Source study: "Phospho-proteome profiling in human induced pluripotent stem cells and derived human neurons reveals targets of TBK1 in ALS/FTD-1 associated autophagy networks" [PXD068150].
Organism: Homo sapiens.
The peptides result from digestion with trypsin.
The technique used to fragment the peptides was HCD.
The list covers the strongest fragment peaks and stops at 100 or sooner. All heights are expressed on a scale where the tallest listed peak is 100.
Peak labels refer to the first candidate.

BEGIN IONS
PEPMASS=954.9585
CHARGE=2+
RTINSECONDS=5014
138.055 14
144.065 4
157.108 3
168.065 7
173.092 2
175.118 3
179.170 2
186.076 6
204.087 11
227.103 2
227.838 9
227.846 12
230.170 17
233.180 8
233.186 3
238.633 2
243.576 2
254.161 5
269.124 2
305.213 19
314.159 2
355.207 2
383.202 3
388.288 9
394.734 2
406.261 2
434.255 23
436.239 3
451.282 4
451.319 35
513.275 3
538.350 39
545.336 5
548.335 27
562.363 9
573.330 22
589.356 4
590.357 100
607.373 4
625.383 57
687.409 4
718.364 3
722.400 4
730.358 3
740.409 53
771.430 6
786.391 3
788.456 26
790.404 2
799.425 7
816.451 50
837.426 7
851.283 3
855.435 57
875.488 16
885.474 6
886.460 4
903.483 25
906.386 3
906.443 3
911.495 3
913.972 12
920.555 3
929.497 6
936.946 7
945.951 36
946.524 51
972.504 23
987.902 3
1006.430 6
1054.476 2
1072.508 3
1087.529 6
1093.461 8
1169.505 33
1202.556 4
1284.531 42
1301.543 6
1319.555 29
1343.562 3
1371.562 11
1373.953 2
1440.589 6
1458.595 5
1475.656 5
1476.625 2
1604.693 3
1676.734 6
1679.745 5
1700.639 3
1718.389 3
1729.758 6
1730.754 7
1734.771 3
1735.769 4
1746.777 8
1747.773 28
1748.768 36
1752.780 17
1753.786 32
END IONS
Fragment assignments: 451.319 [y1 +K(tmtpro)], 538.350 [y2 +S], 625.383 [y3 +S], 740.409 [y4 +D], 855.435 [y5 +D], 1006.430 [y6 +C(triox)], 1093.461 [y7 +S], 1319.555 [y9 +PE], 1475.656 [y10 +R], 434.255 [b1 +(tmtpro)-E], 590.357 [b2 +R], 687.409 [b3 +P], 816.451 [b4 +E], 903.483 [b5 +S], 1054.476 [b6 +C(triox)], 1169.505 [b7 +D], 1284.531 [b8 +D], 1371.562 [b9 +S], 1458.595 [b10 +S], 607.373 [y3-H2O], 722.400 [y4-H2O], 837.426 [y5-H2O], 1301.543 [y9-H2O], 573.330 [b2-NH3], 799.425 [b4-NH3], 885.474 [b5-H2O], 886.460 [b5-NH3], 1440.589 [b10-H2O], 406.261 [a1], 562.363 [a2], 788.456 [a4], 875.488 [a5], 1343.562 [a9], 945.951 [p-H2O(2+)], 227.103 [int. PE], 254.161 [int. RP], 383.202 [int. RPE], 305.213 [intact tag]
Plausible peptides:
#1 (tmtpro)-ERPESC(triox)DDSSK(tmtpro), probability 0.90
Elemental formula: C63[13C]14H127N17[15N]4O32S; Source protein: Neuron navigator 1 (NAV1, Q8NEY1); Location: 503-513; Taxon: Homo sapiens